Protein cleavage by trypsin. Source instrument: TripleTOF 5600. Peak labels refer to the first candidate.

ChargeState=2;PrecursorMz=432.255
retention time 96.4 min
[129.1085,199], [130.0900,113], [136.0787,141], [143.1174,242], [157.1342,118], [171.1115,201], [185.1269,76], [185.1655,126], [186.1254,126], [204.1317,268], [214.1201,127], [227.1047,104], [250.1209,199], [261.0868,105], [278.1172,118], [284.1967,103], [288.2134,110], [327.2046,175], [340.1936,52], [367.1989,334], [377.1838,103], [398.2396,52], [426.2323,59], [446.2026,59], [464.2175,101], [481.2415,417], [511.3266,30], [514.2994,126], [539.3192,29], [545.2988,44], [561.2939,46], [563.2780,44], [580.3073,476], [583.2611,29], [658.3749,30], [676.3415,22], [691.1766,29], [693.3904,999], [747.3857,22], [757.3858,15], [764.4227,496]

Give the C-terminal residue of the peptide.
It is lysine (K).

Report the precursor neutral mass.
862.495 Da, the result of (m/z minus 1.00728) times 2.

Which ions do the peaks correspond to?
y2 +GK (204.13) | y3 +Y (367.20) | y4 +N (481.24) | y5 +V (580.31) | y6 +L (693.39) | y7 +A (764.42) | b2 +VA (171.11) | b3 +L (284.20) | y4-NH3 (464.22) | y5-NH3 (563.28) | a2 (143.12) | int. AL-CO (157.13) | int. AL (185.13) | int. VN (214.12) | int. VNY (377.18) | int. ALVN (398.24)

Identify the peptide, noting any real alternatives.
{"VALVNYGK": "99%"}

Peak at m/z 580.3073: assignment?
The ion y5 gives the peak at m/z 580.3073; it corresponds to the last 5 residues (VNYGK), charge 1+.

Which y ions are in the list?
y2, y3, y4, y5, y6 and y7.

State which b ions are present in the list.
b2 and b3.

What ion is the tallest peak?
m/z 693.3904 is labelled y6, which refers to the last 6 residues (LVNYGK), charge 1+.